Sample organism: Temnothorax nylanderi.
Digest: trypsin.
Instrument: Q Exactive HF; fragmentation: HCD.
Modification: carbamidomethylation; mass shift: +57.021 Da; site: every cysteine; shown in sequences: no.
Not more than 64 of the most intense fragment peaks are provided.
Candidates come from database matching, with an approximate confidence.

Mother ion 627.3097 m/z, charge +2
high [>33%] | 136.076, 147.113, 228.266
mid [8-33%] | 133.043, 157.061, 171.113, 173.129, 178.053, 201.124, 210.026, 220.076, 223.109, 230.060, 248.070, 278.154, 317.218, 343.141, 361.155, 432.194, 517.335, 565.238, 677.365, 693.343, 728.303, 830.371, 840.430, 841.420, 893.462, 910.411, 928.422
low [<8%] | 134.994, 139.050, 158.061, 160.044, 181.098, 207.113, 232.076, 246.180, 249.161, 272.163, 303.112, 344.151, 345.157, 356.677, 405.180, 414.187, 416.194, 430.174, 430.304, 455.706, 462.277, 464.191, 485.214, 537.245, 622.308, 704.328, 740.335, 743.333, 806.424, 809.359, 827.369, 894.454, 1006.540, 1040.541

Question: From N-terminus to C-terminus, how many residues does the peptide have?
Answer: Peptide length = 11 residues.

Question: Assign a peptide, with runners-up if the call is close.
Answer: CSLSIACAIMK
Confidence in the match: 0.99

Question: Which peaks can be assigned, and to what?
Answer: a1 = 133.043, y1 = 147.113, a2 = 220.076, b2-H2O = 230.060, b2 = 248.070, SIA internal = 272.163, y2 = 278.154, ACA internal = 303.112, b3-H2O = 343.141, b3 = 361.155, IACA internal = 416.194, b4-H2O = 430.174, SIAC internal = 432.194, y4 = 462.277, y5 = 622.308, y6 = 693.343, y7 = 806.424, y8 = 893.462, y9 = 1006.540

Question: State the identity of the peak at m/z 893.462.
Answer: Peak at m/z 893.462, assigned y8: the last 8 residues (SIACAIMK), charge 1+.

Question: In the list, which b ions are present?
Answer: b2 and b3.

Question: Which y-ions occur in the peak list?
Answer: y1, y2, y4, y5, y6, y7, y8 and y9.